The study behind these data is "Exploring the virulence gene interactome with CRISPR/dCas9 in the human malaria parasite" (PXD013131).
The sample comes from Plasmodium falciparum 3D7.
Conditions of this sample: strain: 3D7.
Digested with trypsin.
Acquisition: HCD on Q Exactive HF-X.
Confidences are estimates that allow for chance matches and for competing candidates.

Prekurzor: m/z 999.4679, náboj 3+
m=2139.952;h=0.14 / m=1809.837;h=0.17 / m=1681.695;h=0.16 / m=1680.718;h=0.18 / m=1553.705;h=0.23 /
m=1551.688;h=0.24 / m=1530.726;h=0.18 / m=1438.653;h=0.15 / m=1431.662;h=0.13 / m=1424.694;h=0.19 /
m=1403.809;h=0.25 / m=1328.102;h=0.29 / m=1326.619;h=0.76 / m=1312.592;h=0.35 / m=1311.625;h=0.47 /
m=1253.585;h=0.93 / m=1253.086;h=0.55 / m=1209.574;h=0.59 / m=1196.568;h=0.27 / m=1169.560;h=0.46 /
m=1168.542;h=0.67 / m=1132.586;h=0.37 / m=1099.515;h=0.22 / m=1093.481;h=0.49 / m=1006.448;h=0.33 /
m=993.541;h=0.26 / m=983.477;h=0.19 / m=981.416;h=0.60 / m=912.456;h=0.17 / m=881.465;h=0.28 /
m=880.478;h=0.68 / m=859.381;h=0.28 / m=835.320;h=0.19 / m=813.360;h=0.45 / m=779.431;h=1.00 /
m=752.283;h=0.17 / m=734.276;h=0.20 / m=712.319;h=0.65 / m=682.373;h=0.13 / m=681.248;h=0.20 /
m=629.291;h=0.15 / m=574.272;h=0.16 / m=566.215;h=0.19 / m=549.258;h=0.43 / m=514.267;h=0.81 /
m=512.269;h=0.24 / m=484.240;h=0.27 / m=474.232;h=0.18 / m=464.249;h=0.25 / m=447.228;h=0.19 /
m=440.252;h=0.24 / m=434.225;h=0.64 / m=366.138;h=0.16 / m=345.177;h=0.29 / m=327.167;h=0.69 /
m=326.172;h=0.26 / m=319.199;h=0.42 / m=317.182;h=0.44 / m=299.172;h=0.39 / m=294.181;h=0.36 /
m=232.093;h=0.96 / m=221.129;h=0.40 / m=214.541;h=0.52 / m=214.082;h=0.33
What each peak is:
m/z 214.082: b3-H2O
m/z 232.093: b3
m/z 294.181: y2
m/z 317.182: a4
m/z 327.167: b4-H2O
m/z 345.177: b4
m/z 464.249: int. KSFT
m/z 474.232: b5-H2O
m/z 514.267: y4
m/z 629.291: y5
m/z 859.381: y7
m/z 1006.448: y8
m/z 1093.481: y9
m/z 1099.515: y18++
m/z 1209.574: y20++
m/z 1253.086: y21++
m/z 1253.585: y21++ isotope
m/z 1326.619: y22++
m/z 1551.688: y13
m/z 1680.718: y14
Best candidate: SGSIFSGYFLEKENTDKSFTEDGYFK
Confidence: near certain
Modified residues: none
Precursor error: +1.8 ppm
Cleavages seen: 13 of 25
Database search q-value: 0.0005
Species: Plasmodium falciparum
Measured neutral mass: 2995.382 Da